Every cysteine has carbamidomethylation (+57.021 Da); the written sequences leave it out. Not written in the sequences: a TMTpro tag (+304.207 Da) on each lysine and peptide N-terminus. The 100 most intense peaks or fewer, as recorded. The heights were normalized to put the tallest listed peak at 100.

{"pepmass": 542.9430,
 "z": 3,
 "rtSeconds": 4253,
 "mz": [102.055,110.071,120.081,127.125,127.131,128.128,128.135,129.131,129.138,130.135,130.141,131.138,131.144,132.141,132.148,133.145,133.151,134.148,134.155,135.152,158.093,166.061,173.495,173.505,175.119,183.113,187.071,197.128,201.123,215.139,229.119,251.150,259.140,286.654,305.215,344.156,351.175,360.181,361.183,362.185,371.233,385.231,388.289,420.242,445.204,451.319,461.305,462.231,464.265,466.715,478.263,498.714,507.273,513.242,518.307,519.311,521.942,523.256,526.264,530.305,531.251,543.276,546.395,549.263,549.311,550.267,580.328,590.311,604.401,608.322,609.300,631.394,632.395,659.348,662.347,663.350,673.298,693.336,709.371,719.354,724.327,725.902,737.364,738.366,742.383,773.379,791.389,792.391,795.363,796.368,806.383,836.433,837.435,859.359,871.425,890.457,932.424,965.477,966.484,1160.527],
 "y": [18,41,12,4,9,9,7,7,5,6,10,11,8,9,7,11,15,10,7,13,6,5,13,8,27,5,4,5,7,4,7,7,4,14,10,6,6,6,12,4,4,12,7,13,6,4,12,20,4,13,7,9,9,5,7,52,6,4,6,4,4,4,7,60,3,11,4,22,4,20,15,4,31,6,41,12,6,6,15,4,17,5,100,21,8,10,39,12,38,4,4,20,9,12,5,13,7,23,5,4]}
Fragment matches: {"102.055": "E immonium", "127.125": "reporter", "127.131": "reporter", "128.128": "reporter", "128.135": "reporter", "129.131": "reporter", "129.138": "reporter", "130.135": "reporter", "130.141": "reporter", "131.138": "reporter", "131.144": "reporter", "132.141": "reporter", "132.148": "reporter", "133.145": "reporter", "133.151": "reporter", "134.148": "reporter", "134.155": "reporter", "135.152": "reporter", "158.093": "y1-NH3", "175.119": "y1", "183.113": "internal-IS-H2O", "187.071": "internal-GE", "201.123": "internal-IS", "229.119": "internal-EV", "305.215": "intact tag", "344.156": "y3-NH3", "361.183": "y3", "362.185": "y3 iso1", "420.242": "b1", "445.204": "y4-NH3", "462.231": "y4", "507.273": "b2", "531.251": "y5-H2O", "549.263": "y5", "550.267": "y5 iso1", "580.328": "a3", "590.311": "b3-H2O", "608.322": "b3", "662.347": "y6", "663.350": "y6 iso1", "709.371": "a4", "719.354": "b4-H2O", "737.364": "b4", "738.366": "b4 iso1", "773.379": "y7-H2O", "791.389": "y7", "792.391": "y7 iso1", "836.433": "b5", "837.435": "b5 iso1", "890.457": "y8", "965.477": "b6", "966.484": "b6 iso1"}
Candidate sequences: {"DSTEVEISTGER": "99%"}
Theoretical neutral mass: 1625.8069 Da | Mass error: +0.2 ppm | Cleavages seen: 10 of 11 | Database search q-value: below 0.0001 | Source protein: Dedicator of cytokinesis protein 7 (Dock7, Q8R1A4) | Residues: 418-429 | Protein's organism: Mus musculus | Neutral mass: 1625.807 Da | Order taken from the database: G10-E11

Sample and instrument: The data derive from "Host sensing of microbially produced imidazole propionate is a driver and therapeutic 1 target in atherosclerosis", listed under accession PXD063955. Sample from Mus musculus. The proteins had been digested by trypsin. The instrument was Orbitrap Fusion, and the fragmentation method was HCD.